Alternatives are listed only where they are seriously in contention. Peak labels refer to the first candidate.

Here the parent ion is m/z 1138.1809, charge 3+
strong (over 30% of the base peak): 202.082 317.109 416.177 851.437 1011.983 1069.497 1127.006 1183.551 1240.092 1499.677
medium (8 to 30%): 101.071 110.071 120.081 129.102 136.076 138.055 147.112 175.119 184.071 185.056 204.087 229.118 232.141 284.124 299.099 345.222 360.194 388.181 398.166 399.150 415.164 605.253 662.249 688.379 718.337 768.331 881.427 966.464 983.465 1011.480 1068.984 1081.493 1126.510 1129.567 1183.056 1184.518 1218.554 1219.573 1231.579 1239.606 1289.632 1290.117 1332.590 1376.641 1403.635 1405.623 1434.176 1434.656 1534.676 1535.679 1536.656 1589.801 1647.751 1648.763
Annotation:
101.071,imm(Q)
110.071,imm(H)
120.081,imm(F)
136.076,imm(Y)
175.119,y1
184.071,b2-H2O
185.056,b2-NH3
202.082,b2
229.118,int LD
232.141,y2
299.099,b3-H2O
317.109,b3
345.222,y3
388.181,a4
398.166,b4-H2O
399.150,b4-NH3
416.177,b4
662.249,b6
688.379,y6
851.437,y7
966.464,y8
1011.480,y18²⁺
1011.983,y18²⁺ isotope
1068.984,y19²⁺
1081.493,y9
1126.510,y20²⁺
1127.006,y20²⁺ isotope
1183.056,y21²⁺
1183.551,y21²⁺ isotope
1218.554,y10
1239.606,y22²⁺
1332.590,y11
1403.635,y12
1534.676,y13
1535.679,y13 isotope
1647.751,y14
1648.763,y14 isotope
What it could be:
#1 NSDVMDC(pam)VILDDGGFLLMANHDDYTNQIGR (70%)
#2 something unlisted (30%)

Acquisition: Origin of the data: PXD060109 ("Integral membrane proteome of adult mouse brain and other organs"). Sample species: Mus musculus. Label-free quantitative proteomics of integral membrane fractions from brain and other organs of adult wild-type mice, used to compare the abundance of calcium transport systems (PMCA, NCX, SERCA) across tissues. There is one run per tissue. The sample: genotype: wild type; material: skeletal muscle; extract: integral membrane fraction (carbonate-extracted); time: adult. The digest was prepared with trypsin.